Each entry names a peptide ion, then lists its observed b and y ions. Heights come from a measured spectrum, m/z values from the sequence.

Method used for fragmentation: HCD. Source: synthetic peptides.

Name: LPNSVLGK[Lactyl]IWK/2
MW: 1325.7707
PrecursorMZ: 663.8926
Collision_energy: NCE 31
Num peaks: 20
147.113 64 y1
211.144 24 b2
325.187 18 b3
333.192 47 y2
352.211 3 y5^2+
408.753 10 y6^2+
412.219 16 b4
441.258 7 b8^2+
446.276 22 y3
511.287 10 b5
607.351 100 y10^2+
624.372 5 b6
681.393 9 b7
703.414 61 y5
816.498 57 y6
881.509 14 b8
915.566 26 y7
1002.598 38 y8
1116.641 63 y9
1213.694 8 y10

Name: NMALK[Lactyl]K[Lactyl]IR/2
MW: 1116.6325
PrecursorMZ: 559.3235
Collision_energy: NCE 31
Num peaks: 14
175.119 36 y1
246.091 51 b2
288.203 15 y2
317.128 35 b3
344.721 7 y4^2+
401.263 7 y5^2+
436.782 6 y6^2+
488.319 43 y3
630.328 1 b5
688.435 46 y4
801.519 51 y5
830.444 1 b6
872.556 100 y6
1003.597 2 y7

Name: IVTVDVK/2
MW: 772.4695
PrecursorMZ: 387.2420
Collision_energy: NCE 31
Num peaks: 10
147.113 26 y1
213.160 18 b2
246.181 58 y2
281.166 1 y5^2+
314.207 4 b3
361.208 8 y3
413.276 5 b4
528.303 13 b5
561.324 100 y5
627.371 1 b6

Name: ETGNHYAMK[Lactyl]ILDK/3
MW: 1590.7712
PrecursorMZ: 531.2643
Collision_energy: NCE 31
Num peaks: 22
147.113 94 y1
262.140 100 y2
288.119 8 b3
344.716 6 y5^2+
375.224 86 y3
387.164 17 b7^2+
410.236 7 y6^2+
488.308 91 y4
527.286 4 y8^2+
539.221 4 b5
552.743 3 b9^2+
595.816 17 y9^2+
652.837 3 y10^2+
681.348 19 y11^2+
688.424 69 y5
702.284 3 b6
731.872 9 y12^2+
819.464 35 y6
890.502 24 y7
1053.565 8 y8
1104.478 1 b9
1190.624 4 y9